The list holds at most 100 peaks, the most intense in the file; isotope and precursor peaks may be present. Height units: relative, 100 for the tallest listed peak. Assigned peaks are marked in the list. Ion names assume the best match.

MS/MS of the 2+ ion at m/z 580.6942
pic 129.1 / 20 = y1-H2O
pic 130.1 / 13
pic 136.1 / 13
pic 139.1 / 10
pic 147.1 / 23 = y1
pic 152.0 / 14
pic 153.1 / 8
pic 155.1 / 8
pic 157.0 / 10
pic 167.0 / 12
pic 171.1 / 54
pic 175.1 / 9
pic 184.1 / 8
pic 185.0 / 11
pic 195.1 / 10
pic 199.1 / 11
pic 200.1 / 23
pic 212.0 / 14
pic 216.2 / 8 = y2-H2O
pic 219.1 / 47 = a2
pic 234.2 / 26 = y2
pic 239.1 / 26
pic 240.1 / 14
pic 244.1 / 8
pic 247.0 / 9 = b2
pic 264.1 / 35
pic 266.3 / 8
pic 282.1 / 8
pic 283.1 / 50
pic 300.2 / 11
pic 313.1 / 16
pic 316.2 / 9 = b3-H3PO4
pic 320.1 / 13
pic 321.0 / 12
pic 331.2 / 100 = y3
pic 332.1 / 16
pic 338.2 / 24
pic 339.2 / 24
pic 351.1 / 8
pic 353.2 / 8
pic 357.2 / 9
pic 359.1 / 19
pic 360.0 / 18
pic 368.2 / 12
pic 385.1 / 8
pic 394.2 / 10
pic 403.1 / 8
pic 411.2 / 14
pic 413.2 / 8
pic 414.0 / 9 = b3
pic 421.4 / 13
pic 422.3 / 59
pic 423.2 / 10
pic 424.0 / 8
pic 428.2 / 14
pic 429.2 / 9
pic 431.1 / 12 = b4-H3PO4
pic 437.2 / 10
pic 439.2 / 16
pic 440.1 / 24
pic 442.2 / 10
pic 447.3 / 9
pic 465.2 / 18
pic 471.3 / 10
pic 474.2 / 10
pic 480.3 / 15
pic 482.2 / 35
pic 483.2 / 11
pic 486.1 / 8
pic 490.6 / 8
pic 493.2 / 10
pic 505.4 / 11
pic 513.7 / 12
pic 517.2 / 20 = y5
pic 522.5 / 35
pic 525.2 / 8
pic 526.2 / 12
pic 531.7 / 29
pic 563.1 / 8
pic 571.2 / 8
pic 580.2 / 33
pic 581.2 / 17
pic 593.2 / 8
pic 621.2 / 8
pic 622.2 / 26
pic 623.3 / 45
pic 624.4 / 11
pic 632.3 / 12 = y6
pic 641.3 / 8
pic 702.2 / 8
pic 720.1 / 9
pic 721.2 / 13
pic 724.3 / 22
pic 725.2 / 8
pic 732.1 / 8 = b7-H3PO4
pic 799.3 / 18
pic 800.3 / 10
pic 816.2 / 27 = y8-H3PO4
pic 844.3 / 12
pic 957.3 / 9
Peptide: DMS[Phospho]DDGEPSK
Probability correct: 98%
Elemental formula: C41H66N11O24PS
Theoretical neutral mass: 1159.3741 Da
Precursor mass error: -0.2 ppm
Share of listed intensity explained: 20%
Backbone bonds with an ion: 7 of 9
Protein: Actin filament-associated protein 1-like 1 (Afap1l1, Q8BZI0)
Location: 85-94
Taxon: Mus musculus
Neutral mass: 1159.374 Da
Order not shown by the fragments: D1-M2, G6-E7

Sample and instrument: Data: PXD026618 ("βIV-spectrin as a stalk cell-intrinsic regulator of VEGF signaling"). Source organism: Mus musculus. The sample: material: endothelial cells; extract: phosphopeptide enrichment, TiO2. Instrument of acquisition: Orbitrap Fusion Lumos. Fragment tolerance: 0.5 m/z.